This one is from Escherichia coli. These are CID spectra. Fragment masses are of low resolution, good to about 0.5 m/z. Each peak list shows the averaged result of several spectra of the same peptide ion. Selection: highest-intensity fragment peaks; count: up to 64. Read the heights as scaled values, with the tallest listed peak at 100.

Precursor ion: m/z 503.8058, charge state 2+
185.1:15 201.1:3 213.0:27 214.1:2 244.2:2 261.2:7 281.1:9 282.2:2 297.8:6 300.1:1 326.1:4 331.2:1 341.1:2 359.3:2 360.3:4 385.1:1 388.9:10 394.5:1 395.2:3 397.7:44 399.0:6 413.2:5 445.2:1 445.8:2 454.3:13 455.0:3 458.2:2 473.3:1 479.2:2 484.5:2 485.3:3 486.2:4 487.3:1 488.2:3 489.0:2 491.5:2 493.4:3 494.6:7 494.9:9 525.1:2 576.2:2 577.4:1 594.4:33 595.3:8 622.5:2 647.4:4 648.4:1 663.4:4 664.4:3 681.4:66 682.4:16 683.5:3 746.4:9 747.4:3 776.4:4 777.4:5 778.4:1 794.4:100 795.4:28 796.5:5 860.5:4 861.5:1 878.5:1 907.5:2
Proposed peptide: VLISPHVNK (prob. 99%)
Mods: none | Molecular formula: C46H79N13O12 | Calculated mass: 1005.5971 Da | Intensity explained: 83% | Backbone bonds with an ion: 7 of 8 | From protein: Small ribosomal subunit protein uS10 (rpsJ, P0A7R5) | Residues: 51-59 | Organism: Escherichia coli | Order taken from the database: P5-H6
What each peak is: {"794.4": "y7", "681.4": "y6", "397.7": "y7^2", "594.4": "y5", "795.4": "y7 iso1", "213.0": "b2", "682.4": "y6 iso1", "185.1": "a2", "454.3": "y8^2", "388.9": "y7-H2O^2", "746.4": "b7", "494.9": "precursor-H2O^2", "595.3": "y5 iso1", "261.2": "y2", "297.8": "y5^2", "413.2": "b4", "777.4": "y7-NH3", "860.5": "b8", "360.3": "y3", "326.1": "b3", "647.4": "b6", "776.4": "y7-H2O", "663.4": "y6-H2O", "395.2": "b4-H2O", "747.4": "b7 iso1", "907.5": "y8", "861.5": "b8 iso1", "778.4": "y7-NH3 iso1", "648.4": "b6 iso1"}